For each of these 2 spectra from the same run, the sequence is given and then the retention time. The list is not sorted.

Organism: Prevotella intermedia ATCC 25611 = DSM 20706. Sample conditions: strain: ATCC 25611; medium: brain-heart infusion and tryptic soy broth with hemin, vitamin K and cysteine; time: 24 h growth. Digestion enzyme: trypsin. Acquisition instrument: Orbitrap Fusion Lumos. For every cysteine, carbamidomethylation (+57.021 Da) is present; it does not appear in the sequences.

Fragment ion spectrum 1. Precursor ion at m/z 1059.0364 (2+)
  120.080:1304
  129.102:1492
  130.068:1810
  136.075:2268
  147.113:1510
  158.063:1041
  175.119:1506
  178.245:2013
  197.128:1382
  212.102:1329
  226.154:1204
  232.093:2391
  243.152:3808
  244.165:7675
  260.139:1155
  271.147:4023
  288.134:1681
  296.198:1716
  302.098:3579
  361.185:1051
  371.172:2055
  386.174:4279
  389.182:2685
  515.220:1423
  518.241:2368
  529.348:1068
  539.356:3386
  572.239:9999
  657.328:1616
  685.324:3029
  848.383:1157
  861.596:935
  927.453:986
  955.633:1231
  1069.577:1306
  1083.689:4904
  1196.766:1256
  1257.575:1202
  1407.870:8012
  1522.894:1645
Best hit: [+26.0157]-MLDEGIYVTGFYYPVVPK 90%
Annotation: 572.239 b5, 244.165 y2, 386.174 b3, 271.147 b2, 243.152 a2, 302.098 internal DEG, 539.356 y5, 685.324 b6, 136.075 imm(Y), 130.068 a1, 296.198 internal PVV, 657.328 a6, 147.113 y1, 129.102 y1-18, 515.220 b4, 197.128 internal PV, 1069.577 y9, 120.080 imm(F), 226.154 y2-18, 848.383 b7, 158.063 b1
Elution time: 65.6 minutes

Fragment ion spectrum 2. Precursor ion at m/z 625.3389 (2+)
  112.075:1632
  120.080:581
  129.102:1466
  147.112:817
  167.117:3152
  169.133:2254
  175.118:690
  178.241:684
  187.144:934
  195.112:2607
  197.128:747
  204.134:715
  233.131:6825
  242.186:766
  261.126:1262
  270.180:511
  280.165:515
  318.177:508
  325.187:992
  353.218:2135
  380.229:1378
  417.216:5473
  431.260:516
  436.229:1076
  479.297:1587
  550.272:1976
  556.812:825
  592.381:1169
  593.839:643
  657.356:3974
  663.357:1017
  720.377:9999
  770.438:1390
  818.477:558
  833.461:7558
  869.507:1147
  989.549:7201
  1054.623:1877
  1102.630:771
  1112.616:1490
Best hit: M[+15.9949]IK[+27.9949]IGINGFGR 90%
Annotation: 720.377 y7, 833.461 y8, 989.549 y9, 233.131 a2, 417.216 b3, 353.218 b3-64, 550.272 y5, 261.126 b2, 436.229 y4, 663.357 y6, 1102.630 y10, 242.186 internal IK[+27.9949]-28, 197.128 b2-64, 175.118 y1, 120.080 imm(F), 270.180 internal IK[+27.9949]
Elution time: 41.0 minutes